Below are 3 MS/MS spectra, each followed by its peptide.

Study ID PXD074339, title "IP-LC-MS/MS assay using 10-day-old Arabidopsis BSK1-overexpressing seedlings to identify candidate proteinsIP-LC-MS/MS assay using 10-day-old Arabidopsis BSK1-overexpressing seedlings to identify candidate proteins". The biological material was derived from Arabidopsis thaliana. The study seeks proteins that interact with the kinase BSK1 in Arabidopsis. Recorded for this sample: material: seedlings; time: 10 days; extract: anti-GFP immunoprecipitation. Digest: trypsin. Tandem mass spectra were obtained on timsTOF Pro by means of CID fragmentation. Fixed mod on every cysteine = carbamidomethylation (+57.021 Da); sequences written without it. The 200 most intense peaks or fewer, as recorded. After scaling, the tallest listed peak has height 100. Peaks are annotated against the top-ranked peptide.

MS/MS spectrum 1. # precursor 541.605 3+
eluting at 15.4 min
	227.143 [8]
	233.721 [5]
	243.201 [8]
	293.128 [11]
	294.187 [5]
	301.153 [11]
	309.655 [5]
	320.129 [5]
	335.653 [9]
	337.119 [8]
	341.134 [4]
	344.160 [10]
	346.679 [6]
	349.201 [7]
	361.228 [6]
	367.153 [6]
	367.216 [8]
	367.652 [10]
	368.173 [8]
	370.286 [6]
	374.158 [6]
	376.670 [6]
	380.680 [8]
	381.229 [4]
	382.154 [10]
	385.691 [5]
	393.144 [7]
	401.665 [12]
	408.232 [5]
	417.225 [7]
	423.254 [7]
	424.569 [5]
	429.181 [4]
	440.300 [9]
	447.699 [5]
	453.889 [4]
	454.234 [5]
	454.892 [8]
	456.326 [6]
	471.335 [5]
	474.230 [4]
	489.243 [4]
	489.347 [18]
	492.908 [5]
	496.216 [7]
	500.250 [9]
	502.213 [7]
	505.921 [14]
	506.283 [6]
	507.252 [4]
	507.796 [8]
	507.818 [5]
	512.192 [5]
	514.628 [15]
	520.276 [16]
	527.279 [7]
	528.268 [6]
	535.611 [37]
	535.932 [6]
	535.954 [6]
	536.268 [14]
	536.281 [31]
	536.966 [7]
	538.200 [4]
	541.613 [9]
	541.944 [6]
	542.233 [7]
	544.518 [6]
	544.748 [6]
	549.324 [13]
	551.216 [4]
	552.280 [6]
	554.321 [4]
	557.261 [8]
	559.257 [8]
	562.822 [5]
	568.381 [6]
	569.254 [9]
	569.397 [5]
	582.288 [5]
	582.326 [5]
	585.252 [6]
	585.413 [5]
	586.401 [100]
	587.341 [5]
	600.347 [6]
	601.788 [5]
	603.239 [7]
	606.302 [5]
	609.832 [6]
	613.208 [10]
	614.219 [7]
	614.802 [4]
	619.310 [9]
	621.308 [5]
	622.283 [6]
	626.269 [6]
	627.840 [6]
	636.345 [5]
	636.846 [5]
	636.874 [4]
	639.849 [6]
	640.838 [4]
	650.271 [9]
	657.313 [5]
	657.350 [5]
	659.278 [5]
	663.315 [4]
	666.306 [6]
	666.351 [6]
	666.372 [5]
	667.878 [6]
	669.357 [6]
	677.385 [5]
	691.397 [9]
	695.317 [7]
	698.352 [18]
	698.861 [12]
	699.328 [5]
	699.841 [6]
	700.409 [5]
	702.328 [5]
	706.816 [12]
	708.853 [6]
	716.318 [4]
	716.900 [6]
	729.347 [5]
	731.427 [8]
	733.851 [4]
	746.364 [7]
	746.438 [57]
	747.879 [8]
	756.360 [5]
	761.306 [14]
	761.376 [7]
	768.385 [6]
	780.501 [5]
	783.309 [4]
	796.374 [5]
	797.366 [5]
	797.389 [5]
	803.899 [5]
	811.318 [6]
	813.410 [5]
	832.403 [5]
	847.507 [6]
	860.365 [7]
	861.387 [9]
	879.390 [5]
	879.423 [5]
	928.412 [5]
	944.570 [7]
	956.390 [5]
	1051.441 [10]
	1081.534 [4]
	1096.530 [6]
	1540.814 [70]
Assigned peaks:
489.347 → y4
586.401 → y5 +P
746.438 → y6 +C
423.254 → y7^2+ +V
640.838 → y10^2+ +KM[Oxidation]C
698.352 → y11^2+ +D
747.879 → y12^2+ +V
309.655 → b5^2+
370.286 → y3-H2O
471.335 → y4-H2O
568.381 → y5-H2O
666.351 → y11-CH4SO^2+
454.234 → b4-NH3
761.306 → b6-NH3
860.365 → b7-NH3
666.306 → b11-NH3^2+
535.611 → prec-H2O^3+
535.932 → prec-NH3^3+
541.613 → prec^3+
541.944 → prec^3+ isotope
Peptide: QVDKM[Oxidation]CVCPTLKK
Conf.: 98%

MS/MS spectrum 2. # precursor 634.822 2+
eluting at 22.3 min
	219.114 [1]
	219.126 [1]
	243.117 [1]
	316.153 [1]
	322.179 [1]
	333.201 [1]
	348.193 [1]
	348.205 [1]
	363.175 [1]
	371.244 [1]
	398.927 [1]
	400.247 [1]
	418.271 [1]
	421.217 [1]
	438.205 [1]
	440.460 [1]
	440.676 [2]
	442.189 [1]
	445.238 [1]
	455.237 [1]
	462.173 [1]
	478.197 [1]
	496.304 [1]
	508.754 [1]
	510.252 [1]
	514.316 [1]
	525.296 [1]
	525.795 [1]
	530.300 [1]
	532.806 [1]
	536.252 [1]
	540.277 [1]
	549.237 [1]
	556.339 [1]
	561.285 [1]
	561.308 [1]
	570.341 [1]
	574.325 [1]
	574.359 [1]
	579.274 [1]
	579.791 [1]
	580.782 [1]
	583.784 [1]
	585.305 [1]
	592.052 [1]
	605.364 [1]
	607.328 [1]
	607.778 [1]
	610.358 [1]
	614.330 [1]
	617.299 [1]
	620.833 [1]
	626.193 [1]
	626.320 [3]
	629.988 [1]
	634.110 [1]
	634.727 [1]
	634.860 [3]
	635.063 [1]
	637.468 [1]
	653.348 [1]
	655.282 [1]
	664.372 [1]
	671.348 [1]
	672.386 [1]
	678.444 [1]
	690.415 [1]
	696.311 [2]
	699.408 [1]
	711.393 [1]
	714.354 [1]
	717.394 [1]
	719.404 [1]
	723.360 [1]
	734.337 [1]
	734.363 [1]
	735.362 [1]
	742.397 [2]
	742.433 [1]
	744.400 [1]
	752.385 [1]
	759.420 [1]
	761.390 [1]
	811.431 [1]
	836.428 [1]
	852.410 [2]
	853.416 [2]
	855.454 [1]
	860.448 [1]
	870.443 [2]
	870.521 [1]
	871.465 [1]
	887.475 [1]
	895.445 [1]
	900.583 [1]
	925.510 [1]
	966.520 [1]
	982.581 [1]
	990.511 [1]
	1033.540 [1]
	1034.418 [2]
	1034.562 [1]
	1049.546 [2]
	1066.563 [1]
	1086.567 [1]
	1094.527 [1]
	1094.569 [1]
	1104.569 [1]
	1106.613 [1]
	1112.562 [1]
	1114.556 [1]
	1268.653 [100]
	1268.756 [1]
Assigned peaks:
759.420 → y6
887.475 → y7 +Q
561.285 → y9^2+ +AY
219.114 → b2 +FA
696.311 → b6
852.410 → b7 +R
1094.527 → b9 +IE
671.348 → y5-NH3
742.397 → y6-NH3
870.443 → y7-NH3
626.320 → prec-NH3^2+
853.416 → b7 isotope
Peptide: FAYQADRIER
Conf.: 90%

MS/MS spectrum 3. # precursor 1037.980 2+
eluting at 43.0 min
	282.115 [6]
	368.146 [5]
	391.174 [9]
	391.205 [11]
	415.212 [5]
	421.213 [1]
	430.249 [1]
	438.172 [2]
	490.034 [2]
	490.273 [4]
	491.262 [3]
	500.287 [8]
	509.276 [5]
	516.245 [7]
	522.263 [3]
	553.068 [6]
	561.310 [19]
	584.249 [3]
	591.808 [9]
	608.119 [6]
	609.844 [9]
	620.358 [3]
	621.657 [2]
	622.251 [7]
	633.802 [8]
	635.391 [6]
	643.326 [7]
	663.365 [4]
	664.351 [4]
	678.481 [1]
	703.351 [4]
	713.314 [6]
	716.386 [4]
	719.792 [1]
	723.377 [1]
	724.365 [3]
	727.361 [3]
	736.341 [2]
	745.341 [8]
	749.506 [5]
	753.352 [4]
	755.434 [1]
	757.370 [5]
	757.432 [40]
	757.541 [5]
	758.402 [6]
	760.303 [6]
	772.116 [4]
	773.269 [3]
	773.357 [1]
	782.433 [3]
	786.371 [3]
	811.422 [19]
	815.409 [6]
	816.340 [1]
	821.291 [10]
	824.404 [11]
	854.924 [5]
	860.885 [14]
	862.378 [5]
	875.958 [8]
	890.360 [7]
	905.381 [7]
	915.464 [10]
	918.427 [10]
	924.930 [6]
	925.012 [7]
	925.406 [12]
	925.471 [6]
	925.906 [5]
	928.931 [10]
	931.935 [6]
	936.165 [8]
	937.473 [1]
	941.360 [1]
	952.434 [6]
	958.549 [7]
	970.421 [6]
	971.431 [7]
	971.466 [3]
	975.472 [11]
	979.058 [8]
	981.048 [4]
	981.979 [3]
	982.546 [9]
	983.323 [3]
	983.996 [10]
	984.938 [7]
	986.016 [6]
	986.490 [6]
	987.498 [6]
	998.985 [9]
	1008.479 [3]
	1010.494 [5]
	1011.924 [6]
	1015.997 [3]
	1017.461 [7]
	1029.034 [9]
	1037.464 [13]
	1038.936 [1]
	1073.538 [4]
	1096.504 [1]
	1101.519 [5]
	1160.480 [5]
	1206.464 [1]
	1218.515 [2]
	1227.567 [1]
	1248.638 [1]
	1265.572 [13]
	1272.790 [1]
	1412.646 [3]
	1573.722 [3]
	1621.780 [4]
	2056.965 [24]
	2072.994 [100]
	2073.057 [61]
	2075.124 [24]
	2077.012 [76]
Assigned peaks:
391.205 → y3 +DTR
490.273 → y4 +V
561.310 → y5 +A
757.432 → y7 +PV
1265.572 → y11
1412.646 → y12 +F
500.287 → b5
952.434 → b8-H2O
Peptide: IIESGYFCSCTPVAVDTR
Conf.: 90%